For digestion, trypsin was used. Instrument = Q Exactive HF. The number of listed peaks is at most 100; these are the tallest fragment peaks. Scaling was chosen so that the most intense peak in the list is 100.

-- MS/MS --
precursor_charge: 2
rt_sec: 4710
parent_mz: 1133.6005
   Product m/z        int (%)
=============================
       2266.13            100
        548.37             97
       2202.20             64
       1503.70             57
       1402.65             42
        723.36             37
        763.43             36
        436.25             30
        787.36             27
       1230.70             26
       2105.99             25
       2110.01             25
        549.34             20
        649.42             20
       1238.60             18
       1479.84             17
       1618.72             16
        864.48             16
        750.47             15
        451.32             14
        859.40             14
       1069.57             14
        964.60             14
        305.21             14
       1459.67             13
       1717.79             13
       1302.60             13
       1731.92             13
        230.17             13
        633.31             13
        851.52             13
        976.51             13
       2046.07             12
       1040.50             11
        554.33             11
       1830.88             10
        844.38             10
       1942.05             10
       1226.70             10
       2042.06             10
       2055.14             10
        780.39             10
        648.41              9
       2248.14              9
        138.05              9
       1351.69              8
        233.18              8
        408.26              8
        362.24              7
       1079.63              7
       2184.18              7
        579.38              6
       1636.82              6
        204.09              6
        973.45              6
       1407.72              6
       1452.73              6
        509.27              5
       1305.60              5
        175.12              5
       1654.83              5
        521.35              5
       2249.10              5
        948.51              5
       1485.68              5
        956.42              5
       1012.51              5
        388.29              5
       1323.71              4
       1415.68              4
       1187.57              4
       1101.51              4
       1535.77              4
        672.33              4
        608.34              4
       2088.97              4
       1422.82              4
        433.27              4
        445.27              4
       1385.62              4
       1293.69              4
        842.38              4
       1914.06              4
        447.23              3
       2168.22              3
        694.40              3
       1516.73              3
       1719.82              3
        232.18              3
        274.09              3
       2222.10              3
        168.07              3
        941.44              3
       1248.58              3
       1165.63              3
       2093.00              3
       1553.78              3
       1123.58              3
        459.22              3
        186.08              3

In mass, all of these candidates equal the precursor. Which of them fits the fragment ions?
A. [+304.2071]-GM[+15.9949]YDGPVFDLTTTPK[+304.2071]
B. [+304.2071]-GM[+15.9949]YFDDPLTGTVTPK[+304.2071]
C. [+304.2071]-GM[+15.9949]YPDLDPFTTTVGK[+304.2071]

Candidate A: [+304.2071]-GM[+15.9949]YDGPVFDLTTTPK[+304.2071].

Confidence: very high
Ions assigned: intact tag = 305.21, b1 = 362.24, b2-64 = 445.27, y1 = 451.32, int PVFD = 459.22, b2 = 509.27, y2 = 548.37, b3-64 = 608.34, y3 = 649.42, b3 = 672.33, b4-64 = 723.36, y4 = 750.47, b5-64 = 780.39, b4 = 787.36, b5 = 844.38, y5 = 851.52, b6 = 941.44, y6 = 964.60, b7-64 = 976.51, a7 = 1012.51, b7 = 1040.50, y7 = 1079.63, b8-64 = 1123.58, b8 = 1187.57, y8 = 1226.70, b9-64 = 1238.60, b9 = 1302.60, b10-64 = 1351.69, b10 = 1415.68, y10 = 1422.82, b11-64 = 1452.73, y11 = 1479.84, b11 = 1516.73, b12-64 = 1553.78, b13-64 = 1654.83